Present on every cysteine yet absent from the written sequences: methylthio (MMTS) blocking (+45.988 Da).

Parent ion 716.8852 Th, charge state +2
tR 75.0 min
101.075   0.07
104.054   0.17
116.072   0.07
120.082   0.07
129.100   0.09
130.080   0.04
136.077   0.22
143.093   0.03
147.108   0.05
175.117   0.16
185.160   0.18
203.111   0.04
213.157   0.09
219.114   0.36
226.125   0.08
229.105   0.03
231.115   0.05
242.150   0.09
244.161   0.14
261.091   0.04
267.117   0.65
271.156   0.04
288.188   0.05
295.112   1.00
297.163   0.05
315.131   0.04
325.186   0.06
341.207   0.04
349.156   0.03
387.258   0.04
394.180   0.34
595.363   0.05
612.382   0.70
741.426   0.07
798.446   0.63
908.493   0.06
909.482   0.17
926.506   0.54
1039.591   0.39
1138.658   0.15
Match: YMVIQGEPGAVIR
Chance of being right: 99%
Could also be: none
Modifications: none
Elemental formula: C64H105N17O18S
Precursor mass error: +1.0 ppm
Intensity explained: 76%
Cleavages seen: 7 of 12
Neutral mass: 1431.756 Da
Residues whose order the peaks leave open: Y1-M2, P8-I12
Peaks accounted for:
| m/z | ion |
|---|---|
| 104.054 | imm M |
| 136.077 | imm Y |
| 175.117 | y1 |
| 231.115 | internal MV |
| 242.150 | internal IQ |
| 267.117 | a2 |
| 295.112 | b2 |
| 315.131 | internal QGE |
| 325.186 | internal PGAV |
| 394.180 | b3 |
| 612.382 | y6 |
| 741.426 | y7 |
| 798.446 | y8 |
| 908.493 | y9-H2O |
| 909.482 | y9-NH3 |
| 926.506 | y9 |
| 1039.591 | y10 |
| 1138.658 | y11 |

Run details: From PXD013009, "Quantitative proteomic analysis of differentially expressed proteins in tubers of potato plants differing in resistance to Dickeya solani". Origin (species): Solanum tuberosum. Recorded for this sample: material: tuber tissue. Digestion protease: trypsin. The instrument used was Q Exactive.